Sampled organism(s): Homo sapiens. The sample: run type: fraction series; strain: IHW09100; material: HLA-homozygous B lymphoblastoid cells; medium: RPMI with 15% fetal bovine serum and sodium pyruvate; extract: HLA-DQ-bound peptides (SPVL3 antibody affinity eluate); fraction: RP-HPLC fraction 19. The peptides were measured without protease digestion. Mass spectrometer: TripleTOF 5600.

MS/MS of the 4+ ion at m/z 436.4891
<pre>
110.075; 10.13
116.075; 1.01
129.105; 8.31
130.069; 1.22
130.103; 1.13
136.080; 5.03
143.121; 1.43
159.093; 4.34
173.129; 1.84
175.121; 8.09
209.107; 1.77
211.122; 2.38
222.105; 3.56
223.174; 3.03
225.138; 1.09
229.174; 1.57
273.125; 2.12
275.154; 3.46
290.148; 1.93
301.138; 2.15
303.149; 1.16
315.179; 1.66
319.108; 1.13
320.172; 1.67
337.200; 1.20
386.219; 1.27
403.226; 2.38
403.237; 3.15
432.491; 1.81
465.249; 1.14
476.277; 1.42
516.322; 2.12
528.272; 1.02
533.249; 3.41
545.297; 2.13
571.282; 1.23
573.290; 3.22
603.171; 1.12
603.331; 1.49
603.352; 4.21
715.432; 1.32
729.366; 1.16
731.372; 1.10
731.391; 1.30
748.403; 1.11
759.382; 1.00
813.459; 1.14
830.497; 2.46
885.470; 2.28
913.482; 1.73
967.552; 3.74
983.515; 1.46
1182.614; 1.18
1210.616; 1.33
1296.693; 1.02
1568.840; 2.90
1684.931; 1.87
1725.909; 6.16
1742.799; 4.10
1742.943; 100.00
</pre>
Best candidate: RYRNWHARSLLDR (99%)
PTMs: none
Molecular formula: C76H119N29O19
Calculated mass: 1741.9237 Da
Mass error: +2.1 ppm
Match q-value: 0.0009
From protein: Calsyntenin-1 (CLSTN1, O94985)
Location: 776-788
Precursor neutral mass: 1741.927 Da
Residues the ladder does not order: R1-Y2, N4-W5, A7-R8
Peaks accounted for: 110.075 (immonium H), 136.080 (immonium Y), 159.093 (immonium W), 175.121 (y1), 273.125 (y2-NH3), 290.148 (y2), 303.149 (b2-NH3), 320.172 (b2), 403.226 (y3), 476.277 (b3), 516.322 (y4), 573.290 (b4-NH3), 603.352 (y5), 759.382 (b5-NH3), 813.459 (y7-NH3), 830.497 (y7), 885.470 (a6), 913.482 (b6), 967.552 (y8), 1210.616 (b9-NH3), 1568.840 (b12), 1742.943 (precursor)